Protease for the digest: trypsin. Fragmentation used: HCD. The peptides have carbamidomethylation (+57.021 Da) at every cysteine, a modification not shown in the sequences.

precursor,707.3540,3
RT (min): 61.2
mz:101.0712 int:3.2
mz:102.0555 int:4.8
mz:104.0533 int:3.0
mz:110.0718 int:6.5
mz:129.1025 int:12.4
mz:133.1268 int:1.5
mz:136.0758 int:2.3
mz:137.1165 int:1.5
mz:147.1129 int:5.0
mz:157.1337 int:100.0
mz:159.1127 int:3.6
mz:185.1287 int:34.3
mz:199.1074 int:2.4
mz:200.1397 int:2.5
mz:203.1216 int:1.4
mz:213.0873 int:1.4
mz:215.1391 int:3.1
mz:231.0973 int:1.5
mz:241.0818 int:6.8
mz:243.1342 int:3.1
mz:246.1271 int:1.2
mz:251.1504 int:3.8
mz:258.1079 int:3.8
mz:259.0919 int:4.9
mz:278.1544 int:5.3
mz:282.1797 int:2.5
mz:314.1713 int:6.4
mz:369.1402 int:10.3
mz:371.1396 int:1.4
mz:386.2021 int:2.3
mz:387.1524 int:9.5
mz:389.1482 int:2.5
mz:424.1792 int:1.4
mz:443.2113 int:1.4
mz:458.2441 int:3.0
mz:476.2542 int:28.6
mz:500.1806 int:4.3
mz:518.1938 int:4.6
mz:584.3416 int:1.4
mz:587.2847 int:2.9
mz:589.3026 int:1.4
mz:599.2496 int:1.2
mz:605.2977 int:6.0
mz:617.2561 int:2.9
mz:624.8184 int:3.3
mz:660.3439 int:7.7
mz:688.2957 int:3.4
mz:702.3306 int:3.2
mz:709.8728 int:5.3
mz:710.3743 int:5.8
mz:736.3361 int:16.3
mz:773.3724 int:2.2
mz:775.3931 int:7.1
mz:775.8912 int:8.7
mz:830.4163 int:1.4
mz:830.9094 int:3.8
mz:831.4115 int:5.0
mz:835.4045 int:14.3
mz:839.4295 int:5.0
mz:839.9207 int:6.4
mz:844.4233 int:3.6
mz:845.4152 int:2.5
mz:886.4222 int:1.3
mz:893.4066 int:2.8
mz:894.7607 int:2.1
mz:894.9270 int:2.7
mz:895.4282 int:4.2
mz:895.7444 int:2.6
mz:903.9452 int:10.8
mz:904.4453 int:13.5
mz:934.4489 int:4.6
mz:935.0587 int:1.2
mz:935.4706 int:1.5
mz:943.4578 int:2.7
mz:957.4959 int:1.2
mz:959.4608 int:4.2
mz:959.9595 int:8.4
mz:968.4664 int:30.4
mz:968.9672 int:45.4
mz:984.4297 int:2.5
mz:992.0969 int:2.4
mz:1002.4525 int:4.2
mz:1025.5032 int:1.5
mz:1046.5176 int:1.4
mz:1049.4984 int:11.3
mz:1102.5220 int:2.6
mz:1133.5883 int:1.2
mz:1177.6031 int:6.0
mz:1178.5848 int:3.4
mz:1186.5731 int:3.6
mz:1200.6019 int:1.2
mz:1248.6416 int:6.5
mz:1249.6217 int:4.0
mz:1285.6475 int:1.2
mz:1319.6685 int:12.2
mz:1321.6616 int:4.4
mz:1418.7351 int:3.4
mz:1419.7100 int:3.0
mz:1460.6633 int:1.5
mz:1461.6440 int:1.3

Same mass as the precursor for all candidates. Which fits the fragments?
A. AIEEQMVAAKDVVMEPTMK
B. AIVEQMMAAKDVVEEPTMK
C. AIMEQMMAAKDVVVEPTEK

The answer is A. Tally of matched b and y ions: 25 for A, 6 for B and 3 for C.

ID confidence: high
Fragment assignments: 157.1337: a_2 | 968.9672: y_17^2+ isotope | 185.1287: b_2 | 968.4664: y_17^2+ | 476.2542: y_4 | 736.3361: y_6 | 835.4045: y_7 | 904.4453: y_16^2+ isotope | 129.1025: y_1-H2O | 1319.6685: y_12 | 1049.4984: y_9 | 903.9452: y_16^2+ | 369.1402: int. EEQ-H2O | 387.1524: int. EEQ | 775.8912: y_14^2+ isotope | 959.9595: y_17-NH3^2+ | 660.3439: y_12^2+ | 775.3931: y_14^2+ | 241.0818: int. EE-H2O | 1248.6416: y_11 | 314.1713: b_3 | 1177.6031: y_10 | 605.2977: y_5 | 710.3743: y_13^2+ isotope | 709.8728: y_13^2+ | 278.1544: y_2 | 839.4295: y_15^2+ | 831.4115: y_15-NH3^2+ isotope | 147.1129: y_1 | 259.0919: int. EE | 102.0555: Imm-E | 518.1938: int. EEQM | 895.4282: y_16-NH3^2+ | 959.4608: y_17-H2O^2+ | 830.9094: y_15-NH3^2+ | 258.1079: int. EQ | 1186.5731: b_11 | 1418.7351: y_13 | 624.8184: y_11^2+ | 101.0712: Imm-Q | 215.1391: int. IE-CO | 243.1342: int. IE | 458.2441: y_4-H2O | 104.0533: Imm-M | 587.2847: y_5-H2O | 943.4578: b_9 | 200.1397: int. AK | 389.1482: int. EQM | 199.1074: int. PT | 386.2021: int. AAKD | 231.0973: int. EE-CO | 589.3026: y_10^2+ | 830.4163: y_15-H2O^2+ | 371.1396: int. EQM-H2O | 443.2113: b_4 | 1285.6475: b_12